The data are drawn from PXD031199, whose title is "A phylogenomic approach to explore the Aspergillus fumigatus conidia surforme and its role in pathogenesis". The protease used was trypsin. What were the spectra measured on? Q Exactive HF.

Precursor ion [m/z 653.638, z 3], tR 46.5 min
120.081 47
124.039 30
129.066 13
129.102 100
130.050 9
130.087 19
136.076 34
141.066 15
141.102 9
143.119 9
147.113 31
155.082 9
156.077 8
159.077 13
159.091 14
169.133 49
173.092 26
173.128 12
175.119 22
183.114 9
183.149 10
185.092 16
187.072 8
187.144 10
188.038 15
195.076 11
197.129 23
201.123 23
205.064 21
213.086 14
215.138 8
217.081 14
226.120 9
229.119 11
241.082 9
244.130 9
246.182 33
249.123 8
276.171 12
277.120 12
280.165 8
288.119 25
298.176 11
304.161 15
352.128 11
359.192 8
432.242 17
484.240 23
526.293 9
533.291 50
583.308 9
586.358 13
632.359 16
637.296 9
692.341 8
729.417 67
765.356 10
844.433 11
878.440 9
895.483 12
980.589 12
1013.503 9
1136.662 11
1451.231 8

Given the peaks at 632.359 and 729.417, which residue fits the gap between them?
The spacing of 97.058 matches proline (P), whose residue mass is 97.053.

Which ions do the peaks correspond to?
ion	m/z
y1+ +K	147.11
y2+ +V	246.18
y4+ +GE	432.24
y5+ +T	533.29
y6+ +V	632.36
y7+ +P	729.42
y8+ +D	844.43
b2+ +GM[Oxidation]	205.06
b3+ +F	352.13
y1-H2O+	129.10
y1-NH3+	130.09
b2-CH4SO+	141.07
b6-CH4SO+	692.34
int PVT-H2O	280.17
int TGE	288.12
int PVT	298.18
int PVTGE	484.24
int PVTGEV	583.31
immonium F	120.08

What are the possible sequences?
GM[Oxidation]FKFEEETDPVTGEVK (prob. 0.99)